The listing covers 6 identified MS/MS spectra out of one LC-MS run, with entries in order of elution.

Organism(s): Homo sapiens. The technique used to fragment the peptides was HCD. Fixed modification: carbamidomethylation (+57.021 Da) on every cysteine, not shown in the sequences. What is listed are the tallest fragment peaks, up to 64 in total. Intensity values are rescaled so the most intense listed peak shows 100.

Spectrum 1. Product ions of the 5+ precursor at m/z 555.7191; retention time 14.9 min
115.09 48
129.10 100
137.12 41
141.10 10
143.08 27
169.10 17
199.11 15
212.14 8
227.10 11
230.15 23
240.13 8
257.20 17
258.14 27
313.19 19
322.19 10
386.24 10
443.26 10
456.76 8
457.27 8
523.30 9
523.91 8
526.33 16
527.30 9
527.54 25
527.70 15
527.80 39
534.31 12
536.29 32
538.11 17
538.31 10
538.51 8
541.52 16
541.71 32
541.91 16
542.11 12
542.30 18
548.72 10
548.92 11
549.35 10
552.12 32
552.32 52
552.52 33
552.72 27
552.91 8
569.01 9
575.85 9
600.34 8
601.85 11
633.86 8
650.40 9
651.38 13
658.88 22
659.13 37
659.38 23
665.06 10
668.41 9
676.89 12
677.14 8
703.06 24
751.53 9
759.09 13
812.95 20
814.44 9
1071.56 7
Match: AATKKPAPEKKPAEKKPTTEEKKPAA
Est. probability: 90%
From protein: Large ribosomal subunit protein uL4 (RPL4, P36578)
Peak assignments: a2 = 115.09, b2 = 143.08, y3-18 = 240.13, y3 = 258.14, y6-18(2+) = 313.19, y6(2+) = 322.19, y4 = 386.24, y12(3+) = 443.26, y10(2+) = 536.29, y25(5+) = 541.52, y25(5+) M+1 = 541.71, y25(5+) M+2 = 541.91, y25(5+) M+3 = 542.11, y15(3+) = 542.30, p-18(5+) = 552.12, p-17(5+) = 552.32, p-17(5+) M+1 = 552.52, p-17(5+) M+2 = 552.72, b11(2+) = 575.85, y11(2+) = 600.34, b7-18 = 650.40, b7-17 = 651.38, b7 = 668.41, y19(3+) = 703.06, y21(3+) = 759.09, y15(2+) = 812.95, y10 = 1071.56

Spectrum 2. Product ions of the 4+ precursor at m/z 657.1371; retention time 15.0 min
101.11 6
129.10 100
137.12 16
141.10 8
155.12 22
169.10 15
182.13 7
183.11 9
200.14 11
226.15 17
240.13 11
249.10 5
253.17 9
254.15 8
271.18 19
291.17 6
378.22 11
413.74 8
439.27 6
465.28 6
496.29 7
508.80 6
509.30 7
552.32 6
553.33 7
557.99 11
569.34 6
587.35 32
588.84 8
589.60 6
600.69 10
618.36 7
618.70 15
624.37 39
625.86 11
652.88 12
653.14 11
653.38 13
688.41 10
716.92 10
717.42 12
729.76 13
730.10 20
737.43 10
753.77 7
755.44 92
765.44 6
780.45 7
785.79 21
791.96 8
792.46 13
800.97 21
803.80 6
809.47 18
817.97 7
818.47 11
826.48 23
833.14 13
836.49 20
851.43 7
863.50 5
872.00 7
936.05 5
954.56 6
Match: KAAPAPKAQKGQKAPAQKAPAPKASGK
Est. probability: 99%
From protein: Large ribosomal subunit protein eL14 (RPL14, P50914)
Peak assignments: a1 = 101.11, y1-18 = 129.10, internal AP-28 = 141.10, internal AP = 169.10, b2-18 = 182.13, b2-17 = 183.11, b2 = 200.14, internal PK = 226.15, internal AAP = 240.13, b3-18 = 253.17, b3-17 = 254.15, b3 = 271.18, y3 = 291.17, y8(2+) = 378.22, y9(2+) = 413.74, b5 = 439.27, internal PAPKA = 465.28, b17(3+) = 557.99, y6-18 = 569.34, y6 = 587.35, b12(2+) = 588.84, y24(4+) = 589.60, b18(3+) = 600.69, b19(3+) = 624.37, y13(2+) = 625.86, b13(2+) = 652.88, b13(2+) M+1 = 653.38, b14(2+) = 688.41, y15-17(2+) = 716.92, y15-17(2+) M+1 = 717.42, y22(3+) = 729.76, y22(3+) M+1 = 730.10, y8-18 = 737.43, y8 = 755.44, y16-18(2+) = 780.45, y24(3+) = 785.79, y25(3+) = 809.47, y17(2+) = 817.97, y17(2+) M+1 = 818.47, y9 = 826.48, y26(3+) = 833.14, b17(2+) = 836.49, b9 = 863.50, b19(2+) = 936.05, y10 = 954.56

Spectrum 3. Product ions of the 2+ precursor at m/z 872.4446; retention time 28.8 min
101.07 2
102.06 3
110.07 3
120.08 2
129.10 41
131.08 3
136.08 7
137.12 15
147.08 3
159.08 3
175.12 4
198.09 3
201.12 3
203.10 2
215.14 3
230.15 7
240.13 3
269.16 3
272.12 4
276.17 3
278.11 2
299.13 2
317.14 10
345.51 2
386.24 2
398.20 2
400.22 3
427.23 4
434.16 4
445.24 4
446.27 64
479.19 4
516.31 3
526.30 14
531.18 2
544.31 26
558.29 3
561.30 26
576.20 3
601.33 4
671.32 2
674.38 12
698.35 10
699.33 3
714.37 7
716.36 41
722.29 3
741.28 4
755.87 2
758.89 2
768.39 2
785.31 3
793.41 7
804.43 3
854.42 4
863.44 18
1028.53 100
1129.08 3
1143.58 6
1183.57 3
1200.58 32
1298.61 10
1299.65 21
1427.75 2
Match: GTGTKVGDPQELN[+0.9840]GITR
Est. probability: 99%
From protein: Fatty acid synthase (FASN, P49327)
Peak assignments: immonium Q = 101.07, immonium E = 102.06, a2 = 131.08, b2 = 159.08, y1 = 175.12, b3-18 = 198.09, internal IT = 215.14, internal TK = 230.15, internal VGD = 272.12, y2 = 276.17, b4-18 = 299.13, b4 = 317.14, internal GTKV = 386.24, b9-18(2+) = 398.20, internal KVGD = 400.22, b5-18 = 427.23, b5 = 445.24, y4 = 446.27, a6 = 516.31, b6-18 = 526.30, b6 = 544.31, y5 = 561.30, b7 = 601.33, y6 = 674.38, b8-18 = 698.35, b8-17 = 699.33, y13(2+) = 714.37, b8 = 716.36, y15(2+) = 793.41, p-18(2+) = 863.44, y9 = 1028.53, y11-17 = 1183.57, y11 = 1200.58, b13 = 1298.61, y12 = 1299.65, y13 = 1427.75

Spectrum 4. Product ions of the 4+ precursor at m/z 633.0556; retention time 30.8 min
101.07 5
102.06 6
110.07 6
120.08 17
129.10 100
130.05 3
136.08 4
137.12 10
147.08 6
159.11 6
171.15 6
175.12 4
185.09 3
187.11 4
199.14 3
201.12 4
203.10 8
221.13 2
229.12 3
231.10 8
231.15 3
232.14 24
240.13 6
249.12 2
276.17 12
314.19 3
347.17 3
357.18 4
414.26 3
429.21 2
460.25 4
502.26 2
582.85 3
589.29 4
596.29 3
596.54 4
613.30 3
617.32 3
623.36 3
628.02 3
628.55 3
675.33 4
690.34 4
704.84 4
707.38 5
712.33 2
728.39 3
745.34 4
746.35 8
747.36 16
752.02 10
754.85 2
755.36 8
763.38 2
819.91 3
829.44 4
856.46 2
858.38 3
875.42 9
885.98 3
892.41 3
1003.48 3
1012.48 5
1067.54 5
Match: FKTEADAEKTFEEKQGTEIDGR
Est. probability: 99%
From protein: Nucleolin (NCL, P19338)
Peak assignments: immonium Q = 101.07, immonium E = 102.06, immonium F = 120.08, y1 = 175.12, y2 = 232.14, b2 = 276.17, y3 = 347.17, y8-18(2+) = 429.21, y4 = 460.25, y9(2+) = 502.26, y5 = 589.29, y21(4+) = 596.29, y21(4+) M+1 = 596.54, y16(3+) = 613.30, p-18(4+) = 628.55, y18(3+) = 675.33, y6 = 690.34, y12(2+) = 704.84, y7 = 747.36, y20(3+) = 752.02, b13-18(2+) = 754.85, y13(2+) = 755.36, y8 = 875.42, y18(2+) = 1012.48

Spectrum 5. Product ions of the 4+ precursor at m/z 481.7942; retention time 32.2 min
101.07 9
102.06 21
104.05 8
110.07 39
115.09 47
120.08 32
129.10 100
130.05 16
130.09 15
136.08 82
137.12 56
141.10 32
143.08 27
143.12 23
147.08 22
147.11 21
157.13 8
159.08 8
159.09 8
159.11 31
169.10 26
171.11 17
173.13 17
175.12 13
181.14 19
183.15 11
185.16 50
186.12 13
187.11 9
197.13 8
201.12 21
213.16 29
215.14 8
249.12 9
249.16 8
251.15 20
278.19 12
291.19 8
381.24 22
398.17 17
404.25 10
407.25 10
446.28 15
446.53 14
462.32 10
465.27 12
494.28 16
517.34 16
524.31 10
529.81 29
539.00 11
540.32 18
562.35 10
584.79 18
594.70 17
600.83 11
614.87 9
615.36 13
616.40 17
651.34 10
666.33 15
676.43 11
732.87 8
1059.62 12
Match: AAPAGGDKKVIATKVLGTVK
Est. probability: 90%
From protein: Y-box-binding protein 1 (YBX1, P67809)
Peak assignments: a2 = 115.09, y1-18 = 129.10, y1-17 = 130.09, b2 = 143.08, y1 = 147.11, y4 = 404.25, y18(4+) = 446.28, y18(4+) M+1 = 446.53, y13(3+) = 462.32, y5 = 517.34, b12(2+) = 540.32, y17(3+) = 562.35, y18(3+) = 594.70, y6 = 616.40

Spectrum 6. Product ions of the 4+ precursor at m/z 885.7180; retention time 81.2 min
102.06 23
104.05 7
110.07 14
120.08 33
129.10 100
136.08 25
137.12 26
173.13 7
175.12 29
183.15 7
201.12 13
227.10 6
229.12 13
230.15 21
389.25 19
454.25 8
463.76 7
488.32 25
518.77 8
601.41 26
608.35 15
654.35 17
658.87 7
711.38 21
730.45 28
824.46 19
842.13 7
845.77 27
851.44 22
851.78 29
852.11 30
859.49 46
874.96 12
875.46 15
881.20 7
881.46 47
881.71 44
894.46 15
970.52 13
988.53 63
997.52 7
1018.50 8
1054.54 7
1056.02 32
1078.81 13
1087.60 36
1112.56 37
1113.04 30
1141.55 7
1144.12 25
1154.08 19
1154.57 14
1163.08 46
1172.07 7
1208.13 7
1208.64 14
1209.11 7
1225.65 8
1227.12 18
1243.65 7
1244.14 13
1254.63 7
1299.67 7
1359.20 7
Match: RTPAVEGLTEAEEEELRAELTKVEEEIVTLR
Est. probability: 99%
From protein: Tumor protein D54 (TPD52L2, O43399)
Peak assignments: immonium E = 102.06, internal VT-28 = 173.13, y1 = 175.12, internal VT = 201.12, internal VE = 229.12, internal TK = 230.15, y3 = 389.25, b9-18(2+) = 454.25, y4 = 488.32, b10-18(2+) = 518.77, y5 = 601.41, y10(2+) = 608.35, b6 = 654.35, y11(2+) = 658.87, b7 = 711.38, y6 = 730.45, b8 = 824.46, b23(3+) = 851.44, y7 = 859.49, p-18(4+) = 881.20, p-17(4+) = 881.46, p-17(4+) M+1 = 881.71, b24(3+) = 894.46, y8-18 = 970.52, y8 = 988.53, b10 = 1054.54, b19(2+) = 1056.02, y9 = 1087.60, b20(2+) = 1112.56, b21-18(2+) = 1154.08, b21-17(2+) = 1154.57, b21(2+) = 1163.08, y20(2+) = 1208.13, y20(2+) M+1 = 1208.64, b22(2+) = 1227.12, y21(2+) = 1243.65, b12 = 1254.63, y22-17(2+) = 1299.67